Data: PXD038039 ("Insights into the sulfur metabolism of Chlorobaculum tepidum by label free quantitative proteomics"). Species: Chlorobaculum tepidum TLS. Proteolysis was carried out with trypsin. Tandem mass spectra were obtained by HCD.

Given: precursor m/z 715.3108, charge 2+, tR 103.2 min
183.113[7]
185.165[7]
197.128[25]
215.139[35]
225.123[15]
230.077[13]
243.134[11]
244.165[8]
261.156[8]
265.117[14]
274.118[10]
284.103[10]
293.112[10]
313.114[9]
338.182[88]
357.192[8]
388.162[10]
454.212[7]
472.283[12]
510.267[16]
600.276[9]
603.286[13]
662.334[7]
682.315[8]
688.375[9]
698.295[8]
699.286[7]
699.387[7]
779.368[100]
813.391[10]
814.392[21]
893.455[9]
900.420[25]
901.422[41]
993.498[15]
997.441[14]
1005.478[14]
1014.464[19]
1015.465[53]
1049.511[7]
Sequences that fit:
1) GGDWNSVNFDYR 0.99
Modifications: none | Precursor error: +0.8 ppm | Intensity explained: 27% | Bonds covered: 6 of 11 | Protein: Acylneuraminate cytidylyltransferase (neuA, Q8KDA1) | Taxon: Chlorobaculum tepidum | Observed mass: 1428.607 Da
Peak identities: b3+ = 230.077; y2+ = 338.182; int WNS = 388.162; y4+ = 600.276; b7-H2O+ = 698.295; y6+ = 813.391; y7+ = 900.420; y8-NH3+ = 997.441; y8+ = 1014.464